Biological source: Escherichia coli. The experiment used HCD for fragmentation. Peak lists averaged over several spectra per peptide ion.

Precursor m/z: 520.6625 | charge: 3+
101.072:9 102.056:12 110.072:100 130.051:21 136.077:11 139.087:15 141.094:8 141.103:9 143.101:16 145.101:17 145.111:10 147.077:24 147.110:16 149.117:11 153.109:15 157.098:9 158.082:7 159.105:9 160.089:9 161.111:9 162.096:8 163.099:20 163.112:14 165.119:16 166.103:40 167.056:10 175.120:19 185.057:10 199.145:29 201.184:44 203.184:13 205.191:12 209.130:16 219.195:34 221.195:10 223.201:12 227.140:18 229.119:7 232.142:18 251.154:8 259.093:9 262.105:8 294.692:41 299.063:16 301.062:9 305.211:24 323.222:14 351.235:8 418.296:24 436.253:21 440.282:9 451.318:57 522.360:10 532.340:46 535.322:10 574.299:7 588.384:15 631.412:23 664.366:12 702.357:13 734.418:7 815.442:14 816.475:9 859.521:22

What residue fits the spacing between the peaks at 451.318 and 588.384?
The gap is 137.066, which matches histidine (H), residue mass 137.059.

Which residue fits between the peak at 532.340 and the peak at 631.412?
Gap: 99.072 | Match: valine (V) | Residue mass: 99.068

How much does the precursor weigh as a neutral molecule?
Evaluating 3 × (m/z − 1.00728) gives 1558.966 Da.

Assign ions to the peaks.
| m/z | ion |
|---|---|
| 451.318 | y1 |
| 588.384 | y2 |
| 294.692 | y2 2+ |
| 351.235 | y3 2+ |
| 418.296 | b1 |
| 532.340 | b2 |
| 631.412 | b3 |
| 859.521 | b5 |
| 110.072 | immonium H |
| 305.211 | intact tag |

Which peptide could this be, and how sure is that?
(+304.21)-LNVIDLHK(+304.21)
Estimated confidence: confident

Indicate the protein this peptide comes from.
Histidine/lysine/arginine/ornithine transport ATP-binding protein HisP (hisP, P07109), residues 6 to 13.

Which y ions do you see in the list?
y1, y2 and y3.

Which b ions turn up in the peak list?
b1, b2, b3 and b5.

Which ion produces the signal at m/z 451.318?
Peak at m/z 451.318, assigned y1: the last residue (K), charge 1+.